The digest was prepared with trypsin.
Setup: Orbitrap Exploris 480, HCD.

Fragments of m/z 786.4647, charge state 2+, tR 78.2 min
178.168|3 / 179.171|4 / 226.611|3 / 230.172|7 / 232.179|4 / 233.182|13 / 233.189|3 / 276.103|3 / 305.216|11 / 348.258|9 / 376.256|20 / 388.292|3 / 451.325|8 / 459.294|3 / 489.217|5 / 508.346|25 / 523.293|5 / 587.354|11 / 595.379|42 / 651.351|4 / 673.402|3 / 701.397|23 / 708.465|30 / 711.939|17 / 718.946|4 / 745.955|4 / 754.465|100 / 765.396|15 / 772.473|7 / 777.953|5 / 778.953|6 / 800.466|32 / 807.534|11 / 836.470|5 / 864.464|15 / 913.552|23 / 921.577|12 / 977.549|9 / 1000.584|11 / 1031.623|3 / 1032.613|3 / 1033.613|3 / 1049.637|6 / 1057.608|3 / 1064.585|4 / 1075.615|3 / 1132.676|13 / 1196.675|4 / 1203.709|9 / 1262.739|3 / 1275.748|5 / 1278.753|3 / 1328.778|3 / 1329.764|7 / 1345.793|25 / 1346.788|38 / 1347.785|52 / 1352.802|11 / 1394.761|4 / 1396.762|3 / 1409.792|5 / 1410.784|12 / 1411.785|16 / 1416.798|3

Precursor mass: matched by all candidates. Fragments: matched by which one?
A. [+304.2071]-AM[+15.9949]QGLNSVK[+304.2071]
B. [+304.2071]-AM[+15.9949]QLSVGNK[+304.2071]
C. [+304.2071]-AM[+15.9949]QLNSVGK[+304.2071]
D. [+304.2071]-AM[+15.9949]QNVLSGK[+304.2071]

D. Totals of matched b and y ions: 7 for A, 7 for B, 9 for C and 15 for D.

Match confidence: almost certain, 99%
Fragment annotation: 305.216 = whole tag | 348.258 = a1 | 376.256 = b1 | 451.325 = y1 | 459.294 = b2-64 | 489.217 = int. M[+15.9949]QNV | 508.346 = y2 | 523.293 = b2 | 587.354 = b3-64 | 595.379 = y3 | 651.351 = b3 | 701.397 = b4-64 | 708.465 = y4 | 754.465 = precursor-64^2 | 765.396 = b4 | 777.953 = precursor-17^2 | 800.466 = b5-64 | 807.534 = y5 | 836.470 = a5 | 864.464 = b5 | 913.552 = b6-64 | 921.577 = y6 | 977.549 = b6 | 1000.584 = b7-64 | 1031.623 = y7-18 | 1032.613 = y7-17 | 1033.613 = y7-17+i | 1049.637 = y7 | 1057.608 = b8-64 | 1064.585 = b7 | 1132.676 = y8-64 | 1196.675 = y8